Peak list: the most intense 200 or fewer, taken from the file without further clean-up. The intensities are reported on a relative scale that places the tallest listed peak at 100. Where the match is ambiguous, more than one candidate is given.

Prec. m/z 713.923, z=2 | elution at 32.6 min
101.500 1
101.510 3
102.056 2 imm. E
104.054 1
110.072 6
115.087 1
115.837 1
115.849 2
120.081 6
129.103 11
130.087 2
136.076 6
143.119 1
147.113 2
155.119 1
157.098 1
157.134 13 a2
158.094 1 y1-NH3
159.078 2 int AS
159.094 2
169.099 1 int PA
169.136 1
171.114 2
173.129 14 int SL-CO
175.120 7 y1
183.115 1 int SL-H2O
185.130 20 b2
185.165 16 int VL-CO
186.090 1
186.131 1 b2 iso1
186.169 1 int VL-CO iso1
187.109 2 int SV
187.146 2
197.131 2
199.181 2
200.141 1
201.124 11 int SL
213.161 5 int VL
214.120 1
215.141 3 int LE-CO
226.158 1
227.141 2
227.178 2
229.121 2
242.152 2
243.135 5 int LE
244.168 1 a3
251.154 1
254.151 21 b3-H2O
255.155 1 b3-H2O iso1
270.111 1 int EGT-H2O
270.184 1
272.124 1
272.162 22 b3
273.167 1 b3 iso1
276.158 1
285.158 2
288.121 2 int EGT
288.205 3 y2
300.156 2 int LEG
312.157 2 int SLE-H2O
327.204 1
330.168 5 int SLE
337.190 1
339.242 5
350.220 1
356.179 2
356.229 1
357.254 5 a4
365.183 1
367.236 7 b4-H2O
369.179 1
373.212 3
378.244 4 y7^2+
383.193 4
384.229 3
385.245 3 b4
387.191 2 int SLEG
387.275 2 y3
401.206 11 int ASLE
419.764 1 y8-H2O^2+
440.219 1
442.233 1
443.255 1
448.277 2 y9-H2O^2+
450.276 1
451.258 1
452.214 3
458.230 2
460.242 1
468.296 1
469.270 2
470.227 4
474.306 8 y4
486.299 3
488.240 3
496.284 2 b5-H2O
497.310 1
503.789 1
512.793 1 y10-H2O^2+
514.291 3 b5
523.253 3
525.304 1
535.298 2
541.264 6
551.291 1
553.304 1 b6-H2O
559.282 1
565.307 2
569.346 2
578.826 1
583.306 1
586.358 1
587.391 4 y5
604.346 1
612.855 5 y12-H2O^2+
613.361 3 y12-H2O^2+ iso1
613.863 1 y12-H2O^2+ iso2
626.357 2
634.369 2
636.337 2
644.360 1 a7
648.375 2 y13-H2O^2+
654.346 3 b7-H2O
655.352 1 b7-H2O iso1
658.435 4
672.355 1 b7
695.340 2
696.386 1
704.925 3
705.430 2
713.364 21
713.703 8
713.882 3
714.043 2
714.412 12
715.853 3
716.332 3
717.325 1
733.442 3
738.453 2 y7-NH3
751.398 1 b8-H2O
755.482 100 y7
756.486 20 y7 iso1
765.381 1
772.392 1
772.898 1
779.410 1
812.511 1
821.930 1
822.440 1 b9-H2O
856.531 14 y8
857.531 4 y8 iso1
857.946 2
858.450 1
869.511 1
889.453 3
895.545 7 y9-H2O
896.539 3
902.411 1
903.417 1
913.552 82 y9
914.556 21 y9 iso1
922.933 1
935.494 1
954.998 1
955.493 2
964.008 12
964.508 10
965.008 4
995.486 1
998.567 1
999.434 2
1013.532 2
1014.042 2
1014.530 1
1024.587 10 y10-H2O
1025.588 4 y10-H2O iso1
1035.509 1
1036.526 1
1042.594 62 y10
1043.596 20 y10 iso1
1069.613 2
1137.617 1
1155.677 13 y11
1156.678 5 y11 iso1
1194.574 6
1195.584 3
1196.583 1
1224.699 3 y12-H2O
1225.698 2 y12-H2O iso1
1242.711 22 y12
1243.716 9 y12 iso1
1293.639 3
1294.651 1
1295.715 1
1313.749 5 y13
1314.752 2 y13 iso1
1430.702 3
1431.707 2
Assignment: IASLEGTPALSVLR (prob. 99%)
Monoisotopic mass: 1425.8191 Da
Bonds covered: 12 of 13
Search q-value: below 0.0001
Protein: Thioredoxin reductase, putative (DVU_1457, Q72C27)
Position in protein: 198-211
Taxon: Nitratidesulfovibrio vulgaris
Residues whose order the peaks leave open: P8-A9

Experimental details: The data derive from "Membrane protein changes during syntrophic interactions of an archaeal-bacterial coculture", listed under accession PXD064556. The study covers Nitratidesulfovibrio vulgaris str. Hildenborough and Methanococcus maripaludis S2. Recorded for this sample: material: whole cells; medium: CCMA medium, anaerobic, 37 °C; time: stationary phase. The proteins underwent trypsin digestion. Acquired on Orbitrap Exploris 480 with HCD.